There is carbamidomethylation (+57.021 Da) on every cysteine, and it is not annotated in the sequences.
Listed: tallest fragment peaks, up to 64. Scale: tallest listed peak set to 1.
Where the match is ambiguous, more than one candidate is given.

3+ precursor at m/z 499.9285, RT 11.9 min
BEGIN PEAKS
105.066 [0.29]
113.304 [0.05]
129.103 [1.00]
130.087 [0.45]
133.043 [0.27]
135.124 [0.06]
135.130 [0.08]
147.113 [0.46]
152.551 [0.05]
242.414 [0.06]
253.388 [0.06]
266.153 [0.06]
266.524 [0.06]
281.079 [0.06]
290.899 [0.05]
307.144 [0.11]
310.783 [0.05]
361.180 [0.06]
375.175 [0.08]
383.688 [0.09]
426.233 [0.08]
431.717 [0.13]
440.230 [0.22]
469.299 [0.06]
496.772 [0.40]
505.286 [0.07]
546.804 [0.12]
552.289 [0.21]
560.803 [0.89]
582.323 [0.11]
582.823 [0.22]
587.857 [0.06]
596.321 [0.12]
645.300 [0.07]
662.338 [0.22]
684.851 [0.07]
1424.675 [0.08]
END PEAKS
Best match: RSDRHNLLQACK (prob. 99%)
Chemical formula: C60H104N24O19S; Intensity explained: 71%; Bond coverage: 6 of 11; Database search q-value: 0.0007; Taxon: Mus musculus; Observed mass: 1496.764 Da
Explained peaks:
* 129.103 = y1-H2O
* 130.087 = y1-NH3
* 133.043 = immonium C(cam)
* 147.113 = y1
* 307.144 = y2
* 375.175 = b6-NH3++
* 383.688 = b6++
* 431.717 = b7-NH3++
* 440.230 = b7++
* 496.772 = b8++
* 552.289 = b9-NH3++
* 560.803 = b9++
* 596.321 = b10++
* 662.338 = y11-H2O++

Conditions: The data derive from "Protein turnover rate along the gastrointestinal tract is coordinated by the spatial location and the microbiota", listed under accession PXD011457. Organism(s): Mus musculus. Experimental condition: fraction: SAX fraction pH 11. Proteins were digested with trypsin. Frag. method: HCD.